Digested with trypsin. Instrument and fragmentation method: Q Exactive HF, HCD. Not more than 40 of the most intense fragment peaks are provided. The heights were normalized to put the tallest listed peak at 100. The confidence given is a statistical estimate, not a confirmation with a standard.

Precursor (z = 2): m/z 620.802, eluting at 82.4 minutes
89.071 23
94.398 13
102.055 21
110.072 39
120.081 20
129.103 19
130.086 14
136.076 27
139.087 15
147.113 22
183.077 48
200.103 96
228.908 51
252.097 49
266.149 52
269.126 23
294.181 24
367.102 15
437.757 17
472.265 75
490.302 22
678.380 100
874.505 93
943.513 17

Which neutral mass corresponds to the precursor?
That works out to 1239.589 Da: (m/z − 1.00728) × 2.

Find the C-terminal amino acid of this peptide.
Lysine [K].

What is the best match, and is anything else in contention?
AQS[+79.9663]PVTSPVFK
P(correct): 99%
Close rivals: -

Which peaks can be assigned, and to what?
Imm-F (120.08); y1-H2O (129.10); y1-NH3 (130.09); y1 (147.11); b2-NH3 (183.08); b2 (200.10); b3-H3PO4 (269.13); y2 (294.18); b3 (367.10); y8^2+ (437.76); y9-H3PO4^2+ (472.27); y4 (490.30); y6 (678.38); y8 (874.51)

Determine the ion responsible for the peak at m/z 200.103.
m/z 200.103 is labelled b2, which refers to the first 2 residues (AQ), charge 1+.

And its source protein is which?
Intermediate filament protein ifc-2 (ifc-2, A0A5E4LYE2), residues 540 to 550.